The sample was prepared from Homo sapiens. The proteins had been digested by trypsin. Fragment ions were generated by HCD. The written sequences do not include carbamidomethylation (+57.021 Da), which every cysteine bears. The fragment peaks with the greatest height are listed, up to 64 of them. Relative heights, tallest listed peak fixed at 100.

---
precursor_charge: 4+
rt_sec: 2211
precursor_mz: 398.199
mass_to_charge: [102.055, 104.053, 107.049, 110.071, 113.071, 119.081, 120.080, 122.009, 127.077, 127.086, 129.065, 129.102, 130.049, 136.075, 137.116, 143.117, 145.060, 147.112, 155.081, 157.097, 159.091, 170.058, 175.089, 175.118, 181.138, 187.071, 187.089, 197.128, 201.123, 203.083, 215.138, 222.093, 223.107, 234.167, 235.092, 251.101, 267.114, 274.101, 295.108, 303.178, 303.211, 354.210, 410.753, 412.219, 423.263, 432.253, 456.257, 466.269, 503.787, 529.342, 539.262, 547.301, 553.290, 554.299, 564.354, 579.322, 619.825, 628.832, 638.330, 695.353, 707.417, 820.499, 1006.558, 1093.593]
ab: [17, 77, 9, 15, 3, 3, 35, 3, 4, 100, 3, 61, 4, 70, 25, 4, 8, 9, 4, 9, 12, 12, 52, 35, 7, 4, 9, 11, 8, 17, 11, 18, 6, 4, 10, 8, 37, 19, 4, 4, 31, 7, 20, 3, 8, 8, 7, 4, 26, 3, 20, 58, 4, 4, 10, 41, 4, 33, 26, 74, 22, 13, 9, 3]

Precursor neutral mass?
1588.767 Da, obtained as 4 × (m/z − 1.00728).

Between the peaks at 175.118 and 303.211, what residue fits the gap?
The distance between the peaks is 128.093, which fits the residue mass of lysine (K), 128.095.

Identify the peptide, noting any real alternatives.
AMMYSGELKFEKR - 99%

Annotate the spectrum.
- imm M, 104.053
- imm Y, 136.075
- y9(2+), 547.301
- a2, 175.089
- y4, 579.322
- int. MY-CO, 267.114
- imm F, 120.080
- y1, 175.118
- y10(2+), 628.832
- y2, 303.211
- y8(2+), 503.787
- y5, 707.417
- y6(2+), 410.753
- int. SGE, 274.101
- imm E, 102.055
- b2, 203.083
- y6, 820.499
- y8, 1006.558
- y3, 432.253
- int. YS, 251.101
- int. SG, 145.060
- y5(2+), 354.210
- int. YS-CO, 223.107
- int. MY, 295.108
- y10-H2O(2+), 619.825
- int. GE, 187.071
- y7-H2O(2+), 466.269
- y9, 1093.593

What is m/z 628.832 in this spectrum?
The signal at m/z 628.832 corresponds to y10(2+), namely the last 10 residues (YSGELKFEKR), charge 2+.